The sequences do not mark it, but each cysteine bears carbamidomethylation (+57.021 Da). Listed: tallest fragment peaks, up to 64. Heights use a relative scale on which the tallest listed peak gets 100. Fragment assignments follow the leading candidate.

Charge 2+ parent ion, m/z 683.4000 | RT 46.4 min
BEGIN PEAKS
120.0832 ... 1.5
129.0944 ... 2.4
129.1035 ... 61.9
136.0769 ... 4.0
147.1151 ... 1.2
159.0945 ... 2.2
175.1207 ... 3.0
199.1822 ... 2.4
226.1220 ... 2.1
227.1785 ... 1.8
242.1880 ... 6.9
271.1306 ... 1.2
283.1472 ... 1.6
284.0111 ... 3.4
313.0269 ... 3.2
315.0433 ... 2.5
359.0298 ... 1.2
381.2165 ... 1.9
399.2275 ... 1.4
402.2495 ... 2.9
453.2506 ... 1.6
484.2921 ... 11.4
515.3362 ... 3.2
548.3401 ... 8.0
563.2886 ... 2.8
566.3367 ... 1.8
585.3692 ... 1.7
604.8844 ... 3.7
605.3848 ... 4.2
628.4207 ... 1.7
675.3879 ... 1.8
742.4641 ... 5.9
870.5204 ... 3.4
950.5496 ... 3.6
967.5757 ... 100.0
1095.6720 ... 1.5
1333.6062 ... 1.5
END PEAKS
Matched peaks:
ion	m/z
y1+ +R	175.1207
y3+ +IN	402.2495
y4+ +L	515.3362
y5+ +L	628.4207
y6+ +N	742.4641
y7+ +Q	870.5204
y8+ +P	967.5757
y8++	484.2921
y9+ +K	1095.6720
y9++	548.3401
y10++ +L	604.8844
b2+ +[Acetyl]-DL	271.1306
b3+ +K	399.2275
y8-NH3+	950.5496
b3-H2O+	381.2165
LL-CO internal	199.1822
PQ internal	226.1220
LL internal	227.1785
LK internal	242.1880
PQNL internal	453.2506
PQNLL internal	566.3367
y10++ isotope	605.3848
Call: [Acetyl]-DLKPQNLLINR - 0.99
Elemental formula: C60H104N18O18
Precursor error: +5.7 ppm
Intensity explained: 65%
Source protein: Cyclin-dependent kinase 5 (CDK5, Q00535)
Protein positions: 126-136
Protein's organism: Homo sapiens
Order not fixed by the main ion series: I9-N10

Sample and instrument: The sample analysed here came from Homo sapiens. Digestion was done with trypsin. Peptides were fragmented with HCD.